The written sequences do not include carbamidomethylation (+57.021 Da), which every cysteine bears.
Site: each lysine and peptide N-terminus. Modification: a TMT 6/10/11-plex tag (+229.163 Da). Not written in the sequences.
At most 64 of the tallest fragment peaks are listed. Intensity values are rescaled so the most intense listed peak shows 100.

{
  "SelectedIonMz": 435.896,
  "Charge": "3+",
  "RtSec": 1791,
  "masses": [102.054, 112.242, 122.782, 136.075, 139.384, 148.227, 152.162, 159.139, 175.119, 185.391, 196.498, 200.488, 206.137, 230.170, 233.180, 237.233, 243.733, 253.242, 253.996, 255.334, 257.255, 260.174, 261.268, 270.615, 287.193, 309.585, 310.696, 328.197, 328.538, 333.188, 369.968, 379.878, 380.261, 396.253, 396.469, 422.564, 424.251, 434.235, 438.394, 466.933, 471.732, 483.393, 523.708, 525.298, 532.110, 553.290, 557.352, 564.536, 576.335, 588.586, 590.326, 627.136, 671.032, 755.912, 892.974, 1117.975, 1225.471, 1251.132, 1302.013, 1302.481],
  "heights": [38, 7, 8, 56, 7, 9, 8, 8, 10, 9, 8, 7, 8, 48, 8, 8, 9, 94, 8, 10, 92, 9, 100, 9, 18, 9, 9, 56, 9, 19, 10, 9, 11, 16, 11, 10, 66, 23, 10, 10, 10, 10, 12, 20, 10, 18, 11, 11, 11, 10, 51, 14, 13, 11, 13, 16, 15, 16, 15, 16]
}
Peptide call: GHEYGVTTGR
Posterior probability: 0.99
Also possible: none found
PTMs: only the fixed ones
Elemental formula: C53[13C]4H89N16[15N]O18
Intensity explained: 33%
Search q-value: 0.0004
Protein's organism: Mytilus galloprovincialis
Neutral mass: 1304.666 Da
Order not fixed by the main ion series: G5-V6, T8-G9
Fragment ions: 102.054 [E immonium] | 136.075 [Y immonium] | 175.119 [y1] | 230.170 [cleaved tag] | 287.193 [b1] | 333.188 [y3] | 396.253 [a2] | 424.251 [b2] | 434.235 [y4] | 525.298 [a3] | 553.290 [b3] | 590.326 [y6]

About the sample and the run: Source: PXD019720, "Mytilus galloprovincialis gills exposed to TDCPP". Species of origin: Mytilus galloprovincialis. The sample: run type: fraction series; material: gills; mixed conditions: control, solvent control (acetone) and TDCPP 10 µg/L at 7 and 28 days; extract: high pH reversed-phase peptide fraction; fraction: fraction 6. The proteins underwent trypsin digestion. Recorded on LTQ Orbitrap Elite.